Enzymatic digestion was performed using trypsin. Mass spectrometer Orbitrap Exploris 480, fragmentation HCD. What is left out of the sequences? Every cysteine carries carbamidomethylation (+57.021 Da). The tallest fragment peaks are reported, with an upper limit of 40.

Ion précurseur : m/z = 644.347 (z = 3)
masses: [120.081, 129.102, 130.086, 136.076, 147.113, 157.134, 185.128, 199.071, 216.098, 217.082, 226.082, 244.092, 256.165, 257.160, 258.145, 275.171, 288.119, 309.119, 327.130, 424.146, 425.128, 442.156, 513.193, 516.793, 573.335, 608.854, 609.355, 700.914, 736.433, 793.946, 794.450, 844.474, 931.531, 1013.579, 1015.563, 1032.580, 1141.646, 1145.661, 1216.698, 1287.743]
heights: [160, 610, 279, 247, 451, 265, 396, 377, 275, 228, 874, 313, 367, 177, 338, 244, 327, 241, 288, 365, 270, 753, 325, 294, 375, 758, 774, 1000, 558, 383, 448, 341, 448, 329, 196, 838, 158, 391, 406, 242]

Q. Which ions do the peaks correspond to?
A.
147.113 → y1 +K
275.171 → y2 +Q
931.531 → y8
1032.580 → y9 +T
516.793 → y9^2
1145.661 → y10 +L
573.335 → y10^2
1216.698 → y11 +A
608.854 → y11^2
1287.743 → y12 +A
700.914 → y13^2 +L
736.433 → y14^2 +A
793.946 → y15^2 +D
844.474 → y16^2 +T
244.092 → b2 +EN
129.102 → y1-H2O
130.086 → y1-NH3
257.160 → y2-H2O
258.145 → y2-NH3
226.082 → b2-H2O
327.130 → b3-H2O
442.156 → b4-H2O
513.193 → b5-H2O
216.098 → a2
157.134 → int AL-CO
185.128 → int AL
199.071 → int TD-H2O
217.082 → int TD
256.165 → int ALA
288.119 → int TDA
609.355 → y11^2 isotope
794.450 → y15^2 isotope

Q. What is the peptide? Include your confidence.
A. ENTDALAALTSTRQALQK (confidence 0.99)

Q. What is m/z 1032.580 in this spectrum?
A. Assignment for m/z 1032.580: y9, i.e. the last 9 residues (TSTRQALQK), charge 1+.

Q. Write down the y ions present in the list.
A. y1, y2, y8, y9, y10, y11, y12, y13, y14, y15 and y16.

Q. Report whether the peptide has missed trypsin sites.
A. 1 missed: after R13.